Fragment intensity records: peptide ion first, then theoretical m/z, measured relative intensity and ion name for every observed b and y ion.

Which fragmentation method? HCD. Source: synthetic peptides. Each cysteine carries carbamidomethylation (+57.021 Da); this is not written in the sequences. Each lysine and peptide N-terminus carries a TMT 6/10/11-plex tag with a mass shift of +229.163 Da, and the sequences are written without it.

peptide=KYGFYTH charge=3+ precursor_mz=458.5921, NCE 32
```text
156.077 <100.0> "y1"
257.124 <12.0> "y2"
294.218 <2.0> "b1²⁺"
375.749 <5.0> "b2²⁺"
404.260 <18.0> "b3²⁺"
420.188 <3.0> "y3"
477.794 <90.0> "b4²⁺"
559.326 <97.0> "b5²⁺"
609.850 <63.0> "b6²⁺"
807.513 <2.0> "b3"
954.581 <7.0> "b4"
1117.645 <3.0> "b5"
```

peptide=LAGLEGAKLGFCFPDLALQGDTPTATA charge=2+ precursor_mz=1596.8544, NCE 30
```text
191.103 <3.1> "y2"
343.254 <17.3> "b1"
414.291 <16.3> "b2"
460.240 <71.4> "y5"
471.313 <7.1> "b3"
561.288 <19.4> "y6"
584.397 <10.2> "b4"
713.440 <28.6> "b5"
770.461 <5.1> "b6"
841.498 <12.2> "b7"
861.395 <20.4> "y9"
912.018 <25.5> "b13²⁺"
974.479 <15.3> "y10"
1018.058 <73.5> "b15²⁺"
1045.516 <7.1> "y11"
1074.600 <36.7> "b16²⁺"
1110.119 <66.3> "b17²⁺"
1158.600 <7.1> "y12"
1166.661 <44.9> "b18²⁺"
1198.756 <23.5> "b8"
1230.690 <69.4> "b19²⁺"
1259.201 <16.3> "b20²⁺"
1311.840 <32.6> "b9"
1316.714 <100.0> "b21²⁺"
1367.238 <59.2> "b22²⁺"
1368.861 <9.2> "b10"
1370.680 <16.3> "y14"
1466.288 <14.3> "b24²⁺"
1501.807 <8.2> "b25²⁺"
1515.930 <12.2> "b11"
1552.331 <8.2> "b26²⁺"
1675.961 <6.1> "b12"
1823.029 <14.3> "b13"
```

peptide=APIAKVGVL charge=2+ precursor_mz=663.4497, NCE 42
```text
231.170 <10.0> "y2"
301.207 <100.0> "b1"
398.260 <9.0> "b2"
470.323 <22.0> "b5²⁺"
511.344 <12.0> "b3"
513.350 <1.0> "y8²⁺"
519.857 <9.0> "b6²⁺"
548.368 <22.0> "b7²⁺"
582.381 <12.0> "b4"
597.902 <6.0> "b8²⁺"
744.518 <8.0> "y5"
815.555 <10.0> "y6"
928.639 <2.0> "y7"
1025.692 <21.0> "y8"
```

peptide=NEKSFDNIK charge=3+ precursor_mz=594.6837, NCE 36
```text
344.213 <10.0> "b1"
376.276 <28.0> "y1"
415.760 <8.0> "b3²⁺"
459.276 <9.0> "b4²⁺"
473.256 <12.0> "b2"
489.360 <11.0> "y2"
532.811 <9.0> "b5²⁺"
590.324 <100.0> "b6²⁺"
603.403 <61.0> "y3"
647.346 <35.0> "b7²⁺"
655.398 <16.0> "y7²⁺"
703.888 <14.0> "b8²⁺"
718.430 <16.0> "y4"
719.919 <14.0> "y8²⁺"
865.498 <7.0> "y5"
952.530 <17.0> "y6"
1179.641 <7.0> "b6"
1293.684 <7.0> "b7"
```

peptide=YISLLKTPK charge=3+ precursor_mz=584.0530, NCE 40
```text
237.168 <1.0> "y2²⁺"
376.276 <28.0> "y1"
393.234 <65.0> "b1"
466.321 <13.0> "y4²⁺"
473.328 <100.0> "y2"
506.318 <29.0> "b2"
522.863 <13.0> "y5²⁺"
574.376 <31.0> "y3"
579.405 <9.0> "y6²⁺"
588.891 <22.0> "b6²⁺"
593.350 <29.0> "b3"
622.921 <24.0> "y7²⁺"
639.415 <14.0> "b7²⁺"
679.463 <20.0> "y8²⁺"
706.434 <24.0> "b4"
819.518 <18.0> "b5"
931.634 <7.0> "y4"
1044.718 <4.0> "y5"
1157.802 <2.0> "y6"
1176.776 <2.0> "b6"
1244.834 <2.0> "y7"
1277.823 <1.0> "b7"
```

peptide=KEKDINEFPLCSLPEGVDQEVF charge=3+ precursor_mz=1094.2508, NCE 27
```text
166.086 <9.0> "y1"
265.155 <13.0> "y2"
358.739 <1.0> "b2²⁺"
394.197 <3.0> "y3"
522.256 <4.0> "y4"
537.368 <2.0> "b3²⁺"
587.428 <2.0> "b1"
594.881 <22.0> "b4²⁺"
637.283 <3.0> "y5"
651.423 <6.0> "b5²⁺"
708.445 <6.0> "b6²⁺"
716.471 <2.0> "b2"
772.966 <26.0> "b7²⁺"
793.373 <2.0> "y7"
846.500 <71.0> "b8²⁺"
895.027 <5.0> "b9²⁺"
951.569 <22.0> "b10²⁺"
1019.468 <46.0> "y9"
1031.584 <16.0> "b11²⁺"
1075.100 <29.0> "b12²⁺"
1131.642 <100.0> "b13²⁺"
1188.755 <3.0> "b4"
1244.690 <11.0> "b15²⁺"
1273.201 <5.0> "b16²⁺"
1322.735 <8.0> "b17²⁺"
1380.248 <5.0> "b18²⁺"
1444.278 <1.0> "b19²⁺"
1508.799 <2.0> "b20²⁺"
1589.752 <1.0> "y14"
1691.994 <2.0> "b8"
```

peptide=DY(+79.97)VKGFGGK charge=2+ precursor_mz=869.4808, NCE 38
```text
345.197 <67.0> "b1"
376.276 <80.0> "y1"
433.297 <23.0> "y2"
490.319 <58.0> "y3"
526.337 <17.0> "y6²⁺"
575.871 <11.0> "y7²⁺"
588.227 <27.0> "b2"
637.387 <23.0> "y4"
681.847 <9.0> "b8²⁺"
687.295 <15.0> "b3"
694.409 <100.0> "y5"
697.386 <98.0> "y8²⁺"
1044.553 <30.0> "b4"
1051.666 <25.0> "y6"
1101.575 <15.0> "b5"
1248.643 <13.0> "b6"
1305.664 <10.0> "b7"
1393.765 <13.0> "y8"
```

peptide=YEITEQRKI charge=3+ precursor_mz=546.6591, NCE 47
```text
132.102 <2.0> "y1"
323.234 <3.0> "y3²⁺"
387.263 <21.0> "y4²⁺"
393.234 <36.0> "b1"
451.785 <1.0> "y5²⁺"
489.360 <28.0> "y2"
502.309 <5.0> "y6²⁺"
522.276 <100.0> "b2"
558.851 <4.0> "y7²⁺"
575.309 <3.0> "b7²⁺"
623.372 <3.0> "y8²⁺"
635.360 <30.0> "b3"
736.408 <14.0> "b4"
773.519 <3.0> "y4"
865.450 <9.0> "b5"
993.509 <4.0> "b6"
1003.610 <5.0> "y6"
1245.736 <2.0> "y8"
```

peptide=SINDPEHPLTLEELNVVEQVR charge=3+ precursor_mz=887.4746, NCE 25
```text
175.119 <2.0> "y1"
511.759 <8.0> "b7²⁺"
531.289 <1.0> "y4"
560.285 <1.0> "b8²⁺"
616.827 <4.0> "b9²⁺"
630.357 <2.0> "y5"
659.356 <14.0> "b4"
667.351 <2.0> "b10²⁺"
714.888 <3.0> "y12²⁺"
723.893 <2.0> "b11²⁺"
729.425 <1.0> "y6"
788.414 <4.0> "b12²⁺"
819.957 <5.0> "y14²⁺"
843.468 <4.0> "y7"
852.936 <4.0> "b13²⁺"
885.452 <5.0> "b6"
888.486 <100.0> "y15²⁺"
909.478 <3.0> "b14²⁺"
956.552 <3.0> "y8"
966.499 <2.0> "b15²⁺"
1001.534 <11.0> "y17²⁺"
1016.033 <2.0> "b16²⁺"
1022.510 <5.0> "b7"
1065.568 <1.0> "b17²⁺"
1085.595 <3.0> "y9"
1214.638 <3.0> "y10"
1243.652 <1.0> "b20²⁺"
1327.722 <2.0> "y11"
1428.769 <3.0> "y12"
1638.906 <4.0> "y14"
```

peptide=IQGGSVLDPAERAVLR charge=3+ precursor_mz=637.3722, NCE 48
```text
175.119 <94.0> "y1"
288.203 <10.0> "y2"
307.708 <17.0> "y5²⁺"
343.254 <47.0> "b1"
372.230 <3.0> "y6²⁺"
387.271 <8.0> "y3"
407.748 <5.0> "y7²⁺"
456.275 <100.0> "y8²⁺"
458.309 <26.0> "y4"
471.313 <22.0> "b2"
528.334 <9.0> "b3"
585.356 <18.0> "b4"
614.410 <1.0> "y5"
672.388 <33.0> "b5"
720.402 <2.0> "y14²⁺"
743.452 <9.0> "y6"
771.456 <9.0> "b6"
884.540 <1.0> "b7"
911.542 <4.0> "y8"
999.567 <6.0> "b8"
```

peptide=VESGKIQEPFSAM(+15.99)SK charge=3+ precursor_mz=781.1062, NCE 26
```text
600.871 <20.0> "b7²⁺"
665.393 <100.0> "b8²⁺"
787.453 <20.0> "b10²⁺"
1012.534 <40.0> "y7"
```

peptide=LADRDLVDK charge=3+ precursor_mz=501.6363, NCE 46
```text
343.213 <10.0> "b4²⁺"
343.254 <45.0> "b1"
376.276 <100.0> "y1"
400.727 <51.0> "b5²⁺"
414.291 <36.0> "b2"
457.269 <7.0> "b6²⁺"
487.795 <12.0> "y6²⁺"
491.303 <74.0> "y2"
506.803 <6.0> "b7²⁺"
529.318 <68.0> "b3"
545.309 <4.0> "y7²⁺"
564.317 <16.0> "b8²⁺"
580.827 <4.0> "y8²⁺"
590.371 <35.0> "y3"
703.455 <15.0> "y4"
800.446 <9.0> "b5"
818.482 <11.0> "y5"
913.530 <1.0> "b6"
1127.626 <1.0> "b8"
```